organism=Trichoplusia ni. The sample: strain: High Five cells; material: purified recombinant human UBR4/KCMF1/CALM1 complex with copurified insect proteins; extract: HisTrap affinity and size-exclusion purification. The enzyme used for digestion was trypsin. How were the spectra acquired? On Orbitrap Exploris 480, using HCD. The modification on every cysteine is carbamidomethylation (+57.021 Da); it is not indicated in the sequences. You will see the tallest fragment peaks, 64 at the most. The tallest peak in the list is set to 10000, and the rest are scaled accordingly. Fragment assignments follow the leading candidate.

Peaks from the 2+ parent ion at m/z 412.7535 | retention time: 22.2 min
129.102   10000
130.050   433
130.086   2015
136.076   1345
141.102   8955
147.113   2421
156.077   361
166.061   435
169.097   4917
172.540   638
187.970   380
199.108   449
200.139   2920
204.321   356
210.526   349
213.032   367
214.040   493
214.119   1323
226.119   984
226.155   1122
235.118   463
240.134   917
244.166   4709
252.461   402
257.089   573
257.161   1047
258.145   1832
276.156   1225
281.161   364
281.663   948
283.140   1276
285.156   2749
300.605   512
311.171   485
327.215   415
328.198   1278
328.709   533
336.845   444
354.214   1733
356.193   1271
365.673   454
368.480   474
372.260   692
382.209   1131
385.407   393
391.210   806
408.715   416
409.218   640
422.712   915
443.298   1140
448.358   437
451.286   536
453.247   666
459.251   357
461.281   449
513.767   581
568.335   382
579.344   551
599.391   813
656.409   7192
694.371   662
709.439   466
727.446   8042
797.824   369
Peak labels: 129.102: y1-H2O; 130.086: y1-NH3; 141.102: a2; 147.113: y1; 169.097: b2; 200.139: int AK; 214.119: int GGV; 226.119: b3; 226.155: y2-H2O; 244.166: y2; 283.140: b4; 285.156: int AGGV; 328.709: y7 2+; 354.214: a5; 372.260: y3; 382.209: b5; 443.298: y4; 453.247: b6; 599.391: y6; 656.409: y7; 727.446: y8
Ranked matches:
#1 PAGGVAKPK - 99%
Chemical formula: C37H65N11O10 | Calculated monoisotopic mass: 823.4916 Da | Cleavages seen: 8 of 8 | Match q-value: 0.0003 | From protein: Large ribosomal subunit protein eL6 (LOC113503104, A0A7E5WJ27) | Residues: 16-24 | Organism: Trichoplusia ni | Measured neutral mass: 823.492 Da | Peptide ends: one end was not made by the enzyme